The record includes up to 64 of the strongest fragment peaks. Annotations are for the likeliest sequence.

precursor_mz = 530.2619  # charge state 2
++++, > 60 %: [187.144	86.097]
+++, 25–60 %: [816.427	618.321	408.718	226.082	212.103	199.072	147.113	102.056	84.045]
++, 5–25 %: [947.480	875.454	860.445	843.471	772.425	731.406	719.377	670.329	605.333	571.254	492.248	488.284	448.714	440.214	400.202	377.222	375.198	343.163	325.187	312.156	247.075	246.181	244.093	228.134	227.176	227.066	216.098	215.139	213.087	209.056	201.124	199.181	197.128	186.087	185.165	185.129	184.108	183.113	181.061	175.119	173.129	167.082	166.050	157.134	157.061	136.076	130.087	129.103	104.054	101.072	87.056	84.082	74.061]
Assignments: y1 = 147.113; y2 = 246.181; y3 = 377.222; y4 = 492.248; y5 = 605.333; y6 = 719.377; y7 = 816.427; y7^2 = 408.718; b2 = 244.093; y1-18 = 129.103; y1-17 = 130.087; y7-17^2 = 400.202; b2-18 = 226.082; b2-17 = 227.066; a1 = 102.056; a2 = 216.098; internal PNI = 325.187; internal NID = 343.163; internal PNID = 440.214; internal PNIDM = 571.254; imm E-18 = 84.045; imm K-17 = 84.082; imm L/I = 86.097; imm N = 87.056; imm M = 104.054
ID: ENPNIDMVK (very high)
PTMs: none | Explained intensity: 53% | Backbone bonds with an ion: 7 of 8 | Order not shown by the fragments: E1-N2

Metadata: Protein digestion was performed with trypsin. Fragmentation = HCD.